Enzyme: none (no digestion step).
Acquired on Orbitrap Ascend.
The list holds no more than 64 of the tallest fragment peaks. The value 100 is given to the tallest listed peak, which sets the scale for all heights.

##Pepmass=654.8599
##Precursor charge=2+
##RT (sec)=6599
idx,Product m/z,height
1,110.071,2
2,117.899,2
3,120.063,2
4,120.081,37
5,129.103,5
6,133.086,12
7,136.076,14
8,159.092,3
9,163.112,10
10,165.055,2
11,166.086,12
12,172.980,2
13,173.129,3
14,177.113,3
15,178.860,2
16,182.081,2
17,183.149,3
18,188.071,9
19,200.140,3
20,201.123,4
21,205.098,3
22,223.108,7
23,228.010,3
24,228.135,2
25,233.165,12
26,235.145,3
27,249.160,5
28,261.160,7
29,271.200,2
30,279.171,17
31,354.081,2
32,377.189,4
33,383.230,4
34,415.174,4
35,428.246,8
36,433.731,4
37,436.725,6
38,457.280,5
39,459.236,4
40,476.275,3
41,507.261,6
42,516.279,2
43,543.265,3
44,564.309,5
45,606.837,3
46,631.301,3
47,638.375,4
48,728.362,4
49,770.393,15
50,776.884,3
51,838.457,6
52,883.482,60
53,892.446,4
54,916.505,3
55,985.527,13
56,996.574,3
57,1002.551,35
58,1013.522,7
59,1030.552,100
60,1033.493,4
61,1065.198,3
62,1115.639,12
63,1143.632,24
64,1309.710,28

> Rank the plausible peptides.
KYNHLNLFLF
Assignment confidence: 0.99

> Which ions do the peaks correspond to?
1030.552 is b8 | 883.482 is b7 | 120.081 is imm F | 1002.551 is a8 | 1143.632 is b9 | 279.171 is y2 | 770.393 is b6 | 136.076 is imm Y | 1115.639 is a9 | 166.086 is y1 | 1013.522 is b8-NH3 | 261.160 is y2-H2O | 507.261 is b8-NH3(2+) | 433.731 is b7-NH3(2+) | 415.174 is internal YNH | 377.189 is b6-NH3(2+) | 543.265 is b4 | 200.140 is internal LN-CO | 228.135 is internal LN | 110.071 is imm H